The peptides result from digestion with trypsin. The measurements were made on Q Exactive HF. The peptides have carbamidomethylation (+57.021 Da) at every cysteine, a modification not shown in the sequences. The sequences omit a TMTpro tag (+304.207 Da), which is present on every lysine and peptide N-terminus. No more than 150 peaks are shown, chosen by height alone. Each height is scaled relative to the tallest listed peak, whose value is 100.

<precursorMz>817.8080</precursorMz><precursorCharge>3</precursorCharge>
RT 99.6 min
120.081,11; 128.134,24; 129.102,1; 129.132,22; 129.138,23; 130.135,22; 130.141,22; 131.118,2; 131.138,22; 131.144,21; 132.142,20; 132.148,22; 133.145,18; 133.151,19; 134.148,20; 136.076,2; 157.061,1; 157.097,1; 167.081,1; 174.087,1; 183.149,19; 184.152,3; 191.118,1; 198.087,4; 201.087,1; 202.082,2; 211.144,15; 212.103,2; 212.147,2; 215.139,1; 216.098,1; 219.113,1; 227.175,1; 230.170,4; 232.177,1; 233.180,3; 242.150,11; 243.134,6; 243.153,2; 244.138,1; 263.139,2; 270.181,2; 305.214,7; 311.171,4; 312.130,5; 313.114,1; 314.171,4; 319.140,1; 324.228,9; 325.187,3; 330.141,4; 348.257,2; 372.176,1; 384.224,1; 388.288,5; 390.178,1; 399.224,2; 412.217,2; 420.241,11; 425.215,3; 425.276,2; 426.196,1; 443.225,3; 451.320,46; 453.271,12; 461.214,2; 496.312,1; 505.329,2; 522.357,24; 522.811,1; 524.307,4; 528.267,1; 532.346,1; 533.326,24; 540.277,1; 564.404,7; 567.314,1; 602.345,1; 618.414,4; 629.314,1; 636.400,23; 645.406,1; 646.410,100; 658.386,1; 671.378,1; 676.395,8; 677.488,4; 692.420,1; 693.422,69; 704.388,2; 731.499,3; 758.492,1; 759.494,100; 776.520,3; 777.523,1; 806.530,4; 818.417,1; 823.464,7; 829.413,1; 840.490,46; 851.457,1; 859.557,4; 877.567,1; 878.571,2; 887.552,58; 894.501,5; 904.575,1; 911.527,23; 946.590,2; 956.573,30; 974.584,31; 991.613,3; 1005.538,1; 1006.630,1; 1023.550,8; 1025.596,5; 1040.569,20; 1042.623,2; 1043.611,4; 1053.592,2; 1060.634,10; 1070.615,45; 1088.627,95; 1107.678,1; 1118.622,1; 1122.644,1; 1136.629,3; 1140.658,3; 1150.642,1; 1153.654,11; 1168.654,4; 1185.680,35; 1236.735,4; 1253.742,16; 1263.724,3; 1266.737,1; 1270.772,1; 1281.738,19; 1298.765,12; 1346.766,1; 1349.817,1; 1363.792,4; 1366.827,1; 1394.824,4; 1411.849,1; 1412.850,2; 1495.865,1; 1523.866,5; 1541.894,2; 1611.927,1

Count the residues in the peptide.
Residue count: 17.

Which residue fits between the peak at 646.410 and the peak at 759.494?
The two peaks differ by 113.084; this matches leucine or isoleucine (L/I), residue mass 113.084.

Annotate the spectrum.
y1 (451.32), y2 (522.36), y3 (636.40), y4 (693.42), y5 (840.49), y6 (911.53), y7 (1040.57), y8 (1153.65), y9 (1266.74), y10 (1363.79), b1 (420.24), b2 (533.33), b3 (646.41), b4 (759.49), b5 (887.55), b6 (974.58), b7 (1088.63), b8 (1185.68), b9 (1298.77), b10 (1411.85), b12 (1611.93), y4-NH3 (676.40), y5-NH3 (823.46), y6-NH3 (894.50), y7-NH3 (1023.55), y8-NH3 (1136.63), y10-NH3 (1346.77), b6-H2O (956.57), b7-H2O (1070.62), b8-NH3 (1168.65), b9-NH3 (1281.74), b10-NH3 (1394.82), b11-NH3 (1523.87), a2 (505.33), a3 (618.41), a4 (731.50), a5 (859.56), a6 (946.59), a7 (1060.63), a9 (1270.77), internal SN-CO (174.09), internal PL-CO (183.15), internal AF-CO (191.12), internal QS-H2O (198.09), internal EA (201.09), internal SN (202.08), internal PL (211.14), internal NP (212.10), internal LE-CO (215.14), internal QS (216.10), internal AF (219.11), internal II (227.18), internal LQ (242.15), internal LE (243.13), internal QSN-H2O (312.13), internal LEA (314.17), internal FGN (319.14), internal PLL (324.23), internal NPL (325.19), internal QSN (330.14), internal AFGN (390.18), internal SNPL (412.22), internal LQSN (443.23), internal PLLE (453.27), internal PLLEA (524.31), internal PLLEAF (671.38), imm(F) (120.08), intact tag (305.21), tag reporter (128.13), tag reporter (129.13), tag reporter (129.14), tag reporter (130.14), tag reporter (130.14), tag reporter (131.14), tag reporter (131.14), tag reporter (132.14), tag reporter (132.15), tag reporter (133.15), tag reporter (133.15), tag reporter (134.15), internal PL-CO 13C (184.15), internal PL 13C (212.15), internal LQ 13C (243.15), internal LE 13C (244.14), b10 13C (1412.85)

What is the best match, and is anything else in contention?
DIILQSNPLLEAFGNAK (secure)